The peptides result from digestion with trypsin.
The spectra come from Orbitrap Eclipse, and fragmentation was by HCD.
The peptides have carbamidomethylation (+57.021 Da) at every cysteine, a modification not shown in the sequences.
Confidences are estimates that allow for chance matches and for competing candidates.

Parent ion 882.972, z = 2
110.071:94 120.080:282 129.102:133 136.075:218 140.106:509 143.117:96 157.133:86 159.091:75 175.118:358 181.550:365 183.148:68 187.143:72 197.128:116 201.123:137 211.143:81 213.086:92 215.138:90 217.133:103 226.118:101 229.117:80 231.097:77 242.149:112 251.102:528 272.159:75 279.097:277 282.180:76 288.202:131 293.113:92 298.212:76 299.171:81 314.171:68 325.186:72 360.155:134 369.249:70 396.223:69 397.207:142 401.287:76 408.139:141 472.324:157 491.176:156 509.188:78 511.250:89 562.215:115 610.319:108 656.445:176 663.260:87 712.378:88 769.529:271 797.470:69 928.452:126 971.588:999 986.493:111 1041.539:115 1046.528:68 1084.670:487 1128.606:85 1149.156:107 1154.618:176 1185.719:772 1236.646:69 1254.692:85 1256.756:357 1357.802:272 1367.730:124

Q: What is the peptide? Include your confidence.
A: DYETATLSDIK(prop)ALIR (fairly confident)

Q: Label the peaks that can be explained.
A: 136.075 = imm. Y | 175.118 = y1 | 187.143 = internal TL-CO | 197.128 = internal TL-H2O | 201.123 = internal LS | 213.086 = internal ET-H2O | 215.138 = internal TL | 229.117 = internal DI | 231.097 = internal ET | 251.102 = a2 | 279.097 = b2 | 288.202 = y2 | 293.113 = internal YE | 298.212 = internal IK(prop) | 369.249 = internal IK(prop)A | 401.287 = y3 | 408.139 = b3 | 472.324 = y4 | 491.176 = b4-H2O | 509.188 = b4 | 562.215 = b5-H2O | 656.445 = y5 | 663.260 = b6-H2O | 769.529 = y6 | 971.588 = y8 | 1084.670 = y9 | 1185.719 = y10 | 1256.756 = y11 | 1357.802 = y12

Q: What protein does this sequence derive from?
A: Alpha-actinin-4 (ACTN4, O43707, Homo sapiens), residues 440 to 454.